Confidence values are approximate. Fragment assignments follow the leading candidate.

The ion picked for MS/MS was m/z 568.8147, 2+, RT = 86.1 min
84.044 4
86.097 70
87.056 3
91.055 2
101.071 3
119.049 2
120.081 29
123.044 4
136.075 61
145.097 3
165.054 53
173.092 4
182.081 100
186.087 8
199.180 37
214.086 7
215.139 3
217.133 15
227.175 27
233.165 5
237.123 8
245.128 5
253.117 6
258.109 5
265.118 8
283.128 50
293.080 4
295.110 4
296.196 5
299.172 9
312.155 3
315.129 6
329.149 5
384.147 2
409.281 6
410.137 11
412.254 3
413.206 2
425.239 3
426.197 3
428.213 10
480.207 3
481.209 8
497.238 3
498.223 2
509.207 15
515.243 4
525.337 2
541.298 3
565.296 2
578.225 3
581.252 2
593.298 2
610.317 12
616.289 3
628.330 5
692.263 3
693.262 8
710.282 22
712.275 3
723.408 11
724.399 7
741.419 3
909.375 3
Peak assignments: 182.081 is y(1), 283.128 is y(2), 227.175 is b(2), 525.337 is b(5), 741.419 is b(7), 265.118 is y(2)-H2O, 723.408 is b(7)-H2O, 199.180 is a(2), 186.087 is GQ internal, 215.139 is IT internal, 258.109 is QE internal, 299.172 is IGQ internal, 315.129 is GQE internal, 412.254 is IIGQ internal, 428.213 is IGQE internal, 84.044 is imm(E-H2O), 86.097 is imm(L/I), 101.071 is imm(Q), 136.075 is imm(Y)
Proposed peptides:
#1 IIIGQESITY (prob. 0.99)
Elemental formula: C52H85N11O17
Calculated monoisotopic mass: 1135.6125 Da
Mass error: +2.1 ppm
Backbone bonds with an ion: 5 of 9
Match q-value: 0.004
From protein: DNA damage-binding protein 1 (DDB1, Q16531)
Measured neutral mass: 1135.615 Da
Order taken from the database: I3-Q5, E6-S7

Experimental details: The sample was obtained from Homo sapiens. Sample details: extract: MHC class I immunoprecipitated peptides. There was no protease digestion in this experiment. Instrument for these spectra: orbitrap.